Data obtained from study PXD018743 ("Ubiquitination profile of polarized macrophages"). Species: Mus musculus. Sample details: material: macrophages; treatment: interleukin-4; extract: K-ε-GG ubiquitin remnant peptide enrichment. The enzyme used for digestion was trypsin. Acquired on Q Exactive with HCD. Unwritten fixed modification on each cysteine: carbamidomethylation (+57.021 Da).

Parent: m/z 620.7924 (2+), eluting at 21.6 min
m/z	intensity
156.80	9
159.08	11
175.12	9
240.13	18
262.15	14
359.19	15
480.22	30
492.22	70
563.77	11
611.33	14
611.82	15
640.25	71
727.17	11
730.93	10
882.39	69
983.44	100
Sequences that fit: {"ASVTK[GG]CSMSR": 0.99}
PTMs: a diglycine remnant of ubiquitin on K5 | Mass error: +0.2 ppm | Neutral mass: 1239.570 Da | Order not fixed by the main ion series: A1-S2, S7-M8
Assigned peaks: 175.12 -> y1, 262.15 -> y2, 480.22 -> y4, 640.25 -> y5, 882.39 -> y6, 983.44 -> y7, 492.22 -> y7^2, 159.08 -> b2, 359.19 -> b4, 240.13 -> b3-18